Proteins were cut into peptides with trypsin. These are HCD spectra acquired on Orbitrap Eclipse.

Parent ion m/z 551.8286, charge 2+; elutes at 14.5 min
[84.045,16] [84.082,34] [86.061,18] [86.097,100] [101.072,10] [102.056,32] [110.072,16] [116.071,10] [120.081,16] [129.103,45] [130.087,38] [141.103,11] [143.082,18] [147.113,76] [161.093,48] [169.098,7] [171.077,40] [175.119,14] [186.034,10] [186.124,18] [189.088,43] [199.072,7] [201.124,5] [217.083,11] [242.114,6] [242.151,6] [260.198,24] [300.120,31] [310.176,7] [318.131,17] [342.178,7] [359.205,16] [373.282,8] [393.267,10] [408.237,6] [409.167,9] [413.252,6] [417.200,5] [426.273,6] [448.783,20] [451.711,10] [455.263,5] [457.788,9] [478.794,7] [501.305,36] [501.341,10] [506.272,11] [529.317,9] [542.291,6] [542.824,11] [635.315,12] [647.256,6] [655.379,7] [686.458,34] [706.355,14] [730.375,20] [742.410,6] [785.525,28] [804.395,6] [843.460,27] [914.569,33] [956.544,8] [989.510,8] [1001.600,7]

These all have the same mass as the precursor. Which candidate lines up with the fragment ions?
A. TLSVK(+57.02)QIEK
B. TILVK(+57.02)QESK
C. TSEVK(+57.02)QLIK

TSEVK(+57.02)QLIK, labeled C. Count of matched b and y ions: 4 for A, 4 for B and 17 for C.

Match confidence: 90%
Assignments: 147.113 y1, 260.198 y2, 373.282 y3, 501.341 y4, 686.458 y5, 785.525 y6, 393.267 y6^2, 914.569 y7, 457.788 y7^2, 1001.600 y8, 501.305 y8^2, 189.088 b2, 318.131 b3, 417.200 b4, 730.375 b6, 843.460 b7, 956.544 b8, 129.103 y1-H2O, 130.087 y1-NH3, 448.783 y7-H2O^2, 171.077 b2-H2O, 300.120 b3-H2O, 161.093 a2, 542.824 precursor-H2O^2, 199.072 int(SE-H2O), 217.083 int(SE), 242.151 int(QL), 413.252 int(VK(+57.02)Q), 542.291 int(EVK(+57.02)Q), 84.045 imm E-H2O, 84.082 imm K-NH3, 86.097 imm L/I, 101.072 imm Q, 102.056 imm E